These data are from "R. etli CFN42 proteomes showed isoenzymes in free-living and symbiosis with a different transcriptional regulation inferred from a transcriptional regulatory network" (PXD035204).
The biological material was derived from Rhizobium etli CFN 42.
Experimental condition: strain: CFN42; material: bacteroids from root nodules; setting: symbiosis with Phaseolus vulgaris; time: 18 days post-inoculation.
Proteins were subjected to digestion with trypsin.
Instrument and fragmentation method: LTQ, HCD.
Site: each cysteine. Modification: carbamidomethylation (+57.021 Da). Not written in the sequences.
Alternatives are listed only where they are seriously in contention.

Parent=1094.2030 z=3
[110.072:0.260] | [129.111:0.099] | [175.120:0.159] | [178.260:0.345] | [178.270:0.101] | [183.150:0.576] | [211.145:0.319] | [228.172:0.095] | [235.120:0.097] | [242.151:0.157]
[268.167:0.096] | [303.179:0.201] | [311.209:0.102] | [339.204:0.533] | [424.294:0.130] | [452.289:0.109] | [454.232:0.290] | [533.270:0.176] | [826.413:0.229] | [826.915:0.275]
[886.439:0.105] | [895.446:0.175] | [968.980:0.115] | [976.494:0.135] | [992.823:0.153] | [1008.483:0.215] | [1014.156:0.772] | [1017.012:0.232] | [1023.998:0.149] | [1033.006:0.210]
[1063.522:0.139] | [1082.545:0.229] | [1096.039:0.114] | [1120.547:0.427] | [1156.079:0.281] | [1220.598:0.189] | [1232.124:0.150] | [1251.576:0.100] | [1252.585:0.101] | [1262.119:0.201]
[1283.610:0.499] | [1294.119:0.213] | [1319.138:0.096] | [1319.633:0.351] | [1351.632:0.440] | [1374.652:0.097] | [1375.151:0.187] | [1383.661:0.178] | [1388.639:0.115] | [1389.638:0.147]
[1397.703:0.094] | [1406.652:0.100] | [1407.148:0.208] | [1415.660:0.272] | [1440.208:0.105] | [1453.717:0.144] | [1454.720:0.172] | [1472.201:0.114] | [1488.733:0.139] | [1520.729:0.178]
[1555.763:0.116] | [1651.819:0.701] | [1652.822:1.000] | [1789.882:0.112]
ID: AGLPLQDM[+15.9949]EFVQFHPTGIYGSGCLITEGAR
Match confidence: high, 90%
Other possibilities: none close
Chemical formula: C145H222N38O45S2
Calculated mass: 3279.5693 Da
Mass error: +5.5 ppm
Share of listed intensity explained: 45%
Cleavages seen: 12 of 29
Source protein: Succinate dehydrogenase flavoprotein subunit (sdhA, Q2K3E5)
Residues: 243-272
Protein's organism: Rhizobium etli
Precursor neutral mass: 3279.587 Da
Stretches of unproven order: A1-L3, Q6-H14, P15-T16, G17-I18, G22-I25, T26-E27, G28-A29
Explained peaks:
175.120  y1
303.179  y3
533.270  y5
976.494  y9
1063.522  y10
1120.547  y11
1283.610  y12
1453.717  y14
1651.819  y16
826.413  y16^2+
242.151  b3
339.204  b4
452.289  b5
1023.998  y19-17^2+
1406.652  y25-17^2+
1252.585  b23-18^2+
311.209  a4
424.294  a5
268.167  internal GLP
454.232  internal PLQD
110.072  imm H
826.915  y16^2+ M+1
1407.148  y25-17^2+ M+1
1454.720  y14 M+1
1652.822  y16 M+1